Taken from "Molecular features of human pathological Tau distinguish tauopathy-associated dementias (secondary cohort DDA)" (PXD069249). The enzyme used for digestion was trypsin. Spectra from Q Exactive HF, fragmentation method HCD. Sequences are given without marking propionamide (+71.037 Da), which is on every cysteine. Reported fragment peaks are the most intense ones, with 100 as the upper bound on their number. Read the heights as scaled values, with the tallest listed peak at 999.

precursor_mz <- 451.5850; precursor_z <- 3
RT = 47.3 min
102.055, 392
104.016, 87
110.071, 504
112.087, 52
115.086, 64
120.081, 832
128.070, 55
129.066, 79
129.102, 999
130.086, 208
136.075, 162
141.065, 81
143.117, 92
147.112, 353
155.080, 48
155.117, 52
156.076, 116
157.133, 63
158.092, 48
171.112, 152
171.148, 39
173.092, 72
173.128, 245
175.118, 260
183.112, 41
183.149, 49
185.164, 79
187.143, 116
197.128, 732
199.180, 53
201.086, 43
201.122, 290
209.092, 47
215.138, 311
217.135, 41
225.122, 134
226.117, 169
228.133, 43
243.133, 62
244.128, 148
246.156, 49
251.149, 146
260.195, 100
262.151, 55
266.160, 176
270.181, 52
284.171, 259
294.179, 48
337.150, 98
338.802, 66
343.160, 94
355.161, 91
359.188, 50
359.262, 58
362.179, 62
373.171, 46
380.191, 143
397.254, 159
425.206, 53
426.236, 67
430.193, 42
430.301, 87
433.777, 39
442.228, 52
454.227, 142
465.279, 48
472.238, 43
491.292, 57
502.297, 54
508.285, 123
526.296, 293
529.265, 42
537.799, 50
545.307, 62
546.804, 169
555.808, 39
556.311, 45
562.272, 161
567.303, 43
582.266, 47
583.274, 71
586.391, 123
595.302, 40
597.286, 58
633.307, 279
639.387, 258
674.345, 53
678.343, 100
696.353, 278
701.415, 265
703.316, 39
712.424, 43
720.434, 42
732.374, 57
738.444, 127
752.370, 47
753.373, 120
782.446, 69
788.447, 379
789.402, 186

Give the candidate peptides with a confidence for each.
ELEDKVIELHK - very strong, 99%

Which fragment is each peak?
102.055 is a1+; 110.071 is imm H; 129.102 is y1-H2O+; 130.086 is y1-NH3+; 147.112 is y1+; 215.138 is a2+; 225.122 is b2-H2O+; 243.133 is b2+; 266.160 is y2-H2O+; 284.171 is y2+; 355.161 is int(EDK-H2O); 362.179 is int(ELH-H2O); 373.171 is int(EDK); 380.191 is int(ELH); 397.254 is y3+; 433.777 is y7++; 472.238 is int(EDKV); 491.292 is y8++; 508.285 is y4-H2O+; 526.296 is y4+; 546.804 is y9-H2O++; 555.808 is y9++; 556.311 is y9++ M+1; 595.302 is b10-NH3++; 597.286 is b5-H2O+; 639.387 is y5+; 696.353 is b6-H2O+; 720.434 is y6-H2O+; 738.444 is y6+

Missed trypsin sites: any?
1 skipped, after K5.

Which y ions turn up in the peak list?
y1, y2, y3, y4, y5, y6, y7, y8 and y9.